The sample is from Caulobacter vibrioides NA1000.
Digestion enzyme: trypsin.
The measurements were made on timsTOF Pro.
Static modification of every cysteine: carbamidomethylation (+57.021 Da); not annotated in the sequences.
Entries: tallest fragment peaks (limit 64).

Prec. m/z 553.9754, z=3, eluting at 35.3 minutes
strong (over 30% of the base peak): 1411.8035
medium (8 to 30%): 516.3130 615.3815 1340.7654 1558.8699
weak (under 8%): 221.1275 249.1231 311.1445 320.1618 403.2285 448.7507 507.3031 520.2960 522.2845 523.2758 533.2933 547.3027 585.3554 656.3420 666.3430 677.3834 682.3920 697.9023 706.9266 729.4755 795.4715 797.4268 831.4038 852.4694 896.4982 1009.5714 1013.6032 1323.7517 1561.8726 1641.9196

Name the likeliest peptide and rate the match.
TFAGNRPSTLVLLDR
Posterior probability: 0.99

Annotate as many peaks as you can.
a2 (221.1275), b2 (249.1231), b3 (320.1618), y3 (403.2285), y9++ (507.3031), y4 (516.3130), y14+++ (520.2960), b10++ (523.2758), y10++ (585.3554), y5 (615.3815), b13-NH3++ (677.3834), b8 (831.4038), y9 (1013.6032), y12-NH3 (1323.7517), y12 (1340.7654), y13 (1411.8035), y14 (1558.8699)